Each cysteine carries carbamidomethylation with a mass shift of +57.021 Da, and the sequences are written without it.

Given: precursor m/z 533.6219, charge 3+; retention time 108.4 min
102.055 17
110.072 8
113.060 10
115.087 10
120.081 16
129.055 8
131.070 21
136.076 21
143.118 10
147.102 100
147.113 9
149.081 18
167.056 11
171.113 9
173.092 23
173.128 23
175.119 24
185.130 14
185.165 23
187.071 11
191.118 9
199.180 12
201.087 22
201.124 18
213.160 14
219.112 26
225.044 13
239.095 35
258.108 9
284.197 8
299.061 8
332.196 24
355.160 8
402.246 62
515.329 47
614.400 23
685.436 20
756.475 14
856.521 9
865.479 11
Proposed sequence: AETAAAAAGEAAVLGGLR
ID confidence: 90%
Also possible: none found
Modifications: none
Calculated mass: 1597.8424 Da
Explained intensity: 36%
Bond coverage: 7 of 17
From protein: Uncharacterized protein (CHLRE_18g749797v5, A0A2K3CNK3)
Residues: 392-409
Measured neutral mass: 1597.844 Da
Peak assignments:
102.055  immonium E
173.092  a2
175.119  y1
201.087  b2
258.108  internal-AGE
284.197  internal-AVL
355.160  b4-H2O
402.246  y4
515.329  y5
614.400  y6
685.436  y7
756.475  y8

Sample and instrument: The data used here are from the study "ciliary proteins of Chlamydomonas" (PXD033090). Sampled organism(s): Chlamydomonas reinhardtii. Cilia isolated by pH shock deciliation and sucrose gradient; RIPA lysis, acetone precipitation, reduction/alkylation, trypsin digestion in SDC; nano-LC C18 (EASY-nLC1200) on Q Exactive HF-X, DDA top 20 HCD; label-free quantification. Experimental condition: strain: 21gr (CC-1690, mt+); genotype: wild type; material: cilia. Proteins were cut into peptides with trypsin. Method used for fragmentation: HCD.